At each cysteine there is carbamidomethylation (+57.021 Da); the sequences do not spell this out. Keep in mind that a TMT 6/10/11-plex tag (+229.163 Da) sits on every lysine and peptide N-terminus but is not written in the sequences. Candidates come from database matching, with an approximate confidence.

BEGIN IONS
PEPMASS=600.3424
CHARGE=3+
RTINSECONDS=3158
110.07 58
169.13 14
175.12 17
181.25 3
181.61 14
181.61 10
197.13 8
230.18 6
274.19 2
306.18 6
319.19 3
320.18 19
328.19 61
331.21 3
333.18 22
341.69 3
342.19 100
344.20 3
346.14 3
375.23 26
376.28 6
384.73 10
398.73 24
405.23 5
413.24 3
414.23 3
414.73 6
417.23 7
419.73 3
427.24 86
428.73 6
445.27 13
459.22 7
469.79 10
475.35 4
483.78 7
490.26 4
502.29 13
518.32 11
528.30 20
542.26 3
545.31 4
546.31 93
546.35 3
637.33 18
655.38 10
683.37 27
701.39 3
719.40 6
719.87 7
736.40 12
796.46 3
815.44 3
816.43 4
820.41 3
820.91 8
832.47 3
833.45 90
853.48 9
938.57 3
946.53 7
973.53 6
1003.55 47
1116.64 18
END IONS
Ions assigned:
Imm-H 110.07
internal PV-CO 169.13
y1 175.12
internal PV 197.13
y2 274.19
b5-H2O^2+ 333.18
b5^2+ 342.19
internal PVF 344.20
y3 375.23
b6^2+ 398.73
y7^2+ 417.23
b7^2+ 427.24
b3 445.27
internal PVFN[Deamidated] 459.22
b8^2+ 483.78
y4 490.26
y9^2+ 502.29
b4-H2O 528.30
b4 546.31
y5 637.33
b11^2+ 655.38
b5 683.37
y13-H2O^2+ 719.40
y6 736.40
b6 796.46
y7-H2O 815.44
y7-NH3 816.43
y7 833.45
b7 853.48
y8 946.53
y9 1003.55
y10 1116.64
Candidate: GGTTHLGLPVFN[Deamidated]TVR
Probability: 99%
Alternatives: none in contention
Matched intensity: 77%; Backbone bonds with an ion: 12 of 14; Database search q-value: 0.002; Protein: Succinate--CoA ligase [ADP-forming] subunit alpha (sucD, P0AGF1); Location: 44-58; Organism: Escherichia coli; Precursor neutral mass: 1798.005 Da; Order not shown by the fragments: G1-T3

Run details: Derived from Escherichia coli. The sample: strain: DH5-alpha; material: cell lysate digest; medium: LB broth. The protease here was trypsin. Instrument = Orbitrap Fusion; fragmentation = HCD.